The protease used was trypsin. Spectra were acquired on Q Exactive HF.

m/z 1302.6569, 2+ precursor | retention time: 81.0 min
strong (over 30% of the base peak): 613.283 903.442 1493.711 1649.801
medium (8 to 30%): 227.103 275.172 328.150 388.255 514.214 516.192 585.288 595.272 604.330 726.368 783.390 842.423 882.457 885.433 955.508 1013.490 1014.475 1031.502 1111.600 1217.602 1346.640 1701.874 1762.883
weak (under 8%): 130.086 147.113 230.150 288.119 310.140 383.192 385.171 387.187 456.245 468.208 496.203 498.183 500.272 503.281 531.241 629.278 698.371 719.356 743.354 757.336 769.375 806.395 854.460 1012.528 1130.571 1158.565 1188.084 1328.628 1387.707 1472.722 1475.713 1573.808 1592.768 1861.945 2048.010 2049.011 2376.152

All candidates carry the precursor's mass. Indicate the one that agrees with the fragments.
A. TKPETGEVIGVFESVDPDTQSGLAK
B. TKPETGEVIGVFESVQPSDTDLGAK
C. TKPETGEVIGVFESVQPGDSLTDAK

Candidate B: TKPETGEVIGVFESVQPSDTDLGAK.

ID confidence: 99%
Fragment matches: y1 (147.113); y3 (275.172); y4 (388.255); y5 (503.281); y6 (604.330); y7 (719.356); y8 (806.395); y9 (903.442); y10 (1031.502); y11 (1130.571); y12 (1217.602); y13 (1346.640); y14 (1493.711); y15 (1592.768); y16 (1649.801); y17 (1762.883); y18 (1861.945); y20 (2048.010); y23++ (1188.084); b2 (230.150); b4 (456.245); b7 (743.354); b8 (842.423); b9 (955.508); b10 (1012.528); b11 (1111.600); b13 (1387.707); b15 (1573.808); b16 (1701.874); y1-NH3 (130.086); y9-H2O (885.433); y10-H2O (1013.490); y10-NH3 (1014.475); y13-H2O (1328.628); y14-H2O (1475.713); internal PE (227.103); internal ETG (288.119); internal PET-H2O (310.140); internal PET (328.150); internal PETG (385.171); internal TGEV (387.187); internal PETGE (514.214); internal PSDTD (516.192); internal PETGEV (613.283); internal PSDTDL (629.278); y20 iso1 (2049.011)